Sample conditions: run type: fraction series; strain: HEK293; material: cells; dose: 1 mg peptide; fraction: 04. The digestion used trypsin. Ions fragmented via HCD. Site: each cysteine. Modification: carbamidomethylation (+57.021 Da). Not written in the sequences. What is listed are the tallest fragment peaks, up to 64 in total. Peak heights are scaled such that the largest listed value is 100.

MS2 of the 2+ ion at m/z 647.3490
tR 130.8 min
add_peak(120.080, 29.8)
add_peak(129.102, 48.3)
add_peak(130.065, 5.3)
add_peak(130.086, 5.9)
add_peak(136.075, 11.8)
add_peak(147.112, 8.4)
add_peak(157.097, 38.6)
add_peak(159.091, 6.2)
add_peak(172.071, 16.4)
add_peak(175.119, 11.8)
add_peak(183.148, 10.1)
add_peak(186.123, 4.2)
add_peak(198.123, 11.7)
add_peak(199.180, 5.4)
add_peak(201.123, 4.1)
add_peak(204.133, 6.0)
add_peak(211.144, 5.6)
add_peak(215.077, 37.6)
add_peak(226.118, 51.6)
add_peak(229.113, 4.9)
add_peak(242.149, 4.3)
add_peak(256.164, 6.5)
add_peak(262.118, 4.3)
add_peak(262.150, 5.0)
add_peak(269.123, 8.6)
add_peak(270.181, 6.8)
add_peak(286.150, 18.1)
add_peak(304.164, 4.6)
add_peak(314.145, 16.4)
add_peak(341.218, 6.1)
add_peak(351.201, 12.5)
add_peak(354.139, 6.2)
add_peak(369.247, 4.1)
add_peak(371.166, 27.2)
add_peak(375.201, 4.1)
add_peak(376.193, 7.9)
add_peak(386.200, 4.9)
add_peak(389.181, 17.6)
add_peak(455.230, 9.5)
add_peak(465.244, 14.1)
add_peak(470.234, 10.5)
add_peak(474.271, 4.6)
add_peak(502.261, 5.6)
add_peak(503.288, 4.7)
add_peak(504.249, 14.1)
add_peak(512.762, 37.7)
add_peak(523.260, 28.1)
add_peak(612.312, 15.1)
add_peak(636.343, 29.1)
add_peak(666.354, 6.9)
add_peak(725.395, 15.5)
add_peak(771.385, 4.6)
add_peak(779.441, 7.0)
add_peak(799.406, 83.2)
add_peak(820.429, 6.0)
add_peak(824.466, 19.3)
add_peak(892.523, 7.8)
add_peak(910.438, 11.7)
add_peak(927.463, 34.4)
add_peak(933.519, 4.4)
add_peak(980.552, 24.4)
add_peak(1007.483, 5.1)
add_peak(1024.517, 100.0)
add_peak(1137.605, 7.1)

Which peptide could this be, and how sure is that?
{"[Carbamyl]-ILPQYIFNSR": "secure, 99%"}

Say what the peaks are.
175.119 is y1+, 262.150 is y2+, 376.193 is y3+, 523.260 is y4+, 636.343 is y5+, 799.406 is y6+, 927.463 is y7+, 1024.517 is y8+, 512.762 is y8++, 1137.605 is y9+, 157.097 is b1+, 270.181 is b2+, 910.438 is y7-NH3+, 455.230 is y7-H2O++, 1007.483 is y8-NH3+, 504.249 is y8-NH3++, 129.102 is a1+, 183.148 is int. LP-CO, 198.123 is int. PQ-CO, 211.144 is int. LP, 226.118 is int. PQ, 262.118 is int. FN, 375.201 is int. IFN, 389.181 is int. PQY, 502.261 is int. LPQY, 120.080 is imm(F), 136.075 is imm(Y)